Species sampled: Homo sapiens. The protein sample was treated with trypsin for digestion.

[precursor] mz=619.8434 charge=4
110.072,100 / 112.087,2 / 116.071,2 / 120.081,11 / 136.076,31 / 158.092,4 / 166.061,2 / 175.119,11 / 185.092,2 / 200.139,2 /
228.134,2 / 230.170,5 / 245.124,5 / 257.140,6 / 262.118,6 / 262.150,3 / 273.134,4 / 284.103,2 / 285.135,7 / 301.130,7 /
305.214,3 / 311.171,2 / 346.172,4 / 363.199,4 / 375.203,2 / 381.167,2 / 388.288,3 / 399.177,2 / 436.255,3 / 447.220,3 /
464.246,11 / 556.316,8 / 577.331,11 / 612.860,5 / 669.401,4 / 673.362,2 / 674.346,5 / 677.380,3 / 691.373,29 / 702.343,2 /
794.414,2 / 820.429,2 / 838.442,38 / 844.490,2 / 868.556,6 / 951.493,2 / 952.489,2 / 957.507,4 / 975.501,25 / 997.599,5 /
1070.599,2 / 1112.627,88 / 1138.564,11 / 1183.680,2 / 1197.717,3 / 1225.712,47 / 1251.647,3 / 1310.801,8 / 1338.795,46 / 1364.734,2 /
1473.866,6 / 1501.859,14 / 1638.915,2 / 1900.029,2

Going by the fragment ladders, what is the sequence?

Converting the precursor at m/z 619.8434 (4+) to neutral mass gives 2475.344 Da.

We read the y series from the C-terminus, starting from water plus a proton (19.018):
y1 175.119: +156.101 = R
y2 262.150: +87.031 = S
y3 363.199: +101.049 = T
y4 464.246: +101.047 = T
y5 577.331: +113.085 = L/I
y6 691.373: +114.042 = N
y7 838.442: +147.069 = F
y8 975.501: +137.059 = H
y9 1138.564: +163.063 = Y
y10 1251.647: +113.083 = L/I
y11 1364.734: +113.087 = L/I
The last y ion falls 1111.62 short of MH+, which corresponds to a stretch of undetermined residues

b-ion series, N-terminus onward, starting at 1.007 (a proton):
b1 436.255: +435.248 = M with the terminal +304.21
b2 868.556: +432.301 = K(+304.21)
b3 997.599: +129.043 = E
b4 1112.627: +115.028 = D
b5 1225.712: +113.085 = L/I
b6 1338.795: +113.083 = L/I
b7 1501.859: +163.064 = Y
b8 1638.915: +137.056 = H
b10 1900.029: +261.114 = perhaps F + N (order unknown)

Spectrum assigned to [+304.2071]-MK[+304.2071]EDILYHFNLTTSR (calc. 2475.344 Da). The steps do not tell L from I, so the letters chosen there are not shown by the ladders.

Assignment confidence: 99%
Ion assignments: 110.07 [imm. H], 112.09 [imm. R-NH3], 120.08 [imm. F], 136.08 [imm. Y], 158.09 [y1-NH3], 175.12 [y1], 200.14 [int. NL-CO], 228.13 [int. NL], 245.12 [y2-NH3], 257.14 [int. HF-CO], 262.12 [int. FN], 262.15 [y2], 273.13 [int. YH-CO], 285.14 [int. HF], 301.13 [int. YH], 305.21 [tag ion], 346.17 [y3-NH3], 363.20 [y3], 375.20 [int. FNL], 399.18 [int. HFN], 436.26 [b1], 447.22 [y4-NH3], 464.25 [y4], 577.33 [y5], 673.36 [y6-H2O], 674.35 [y6-NH3], 677.38 [int. K[+304.2071]ED], 691.37 [y6], 820.43 [y7-H2O], 838.44 [y7], 868.56 [b2], 975.50 [y8], 997.60 [b3], 1112.63 [b4], 1138.56 [y9], 1197.72 [a5], 1225.71 [b5], 1251.65 [y10], 1310.80 [a6], 1338.80 [b6], 1364.73 [y11], 1473.87 [a7], 1501.86 [b7], 1638.92 [b8], 1900.03 [b10]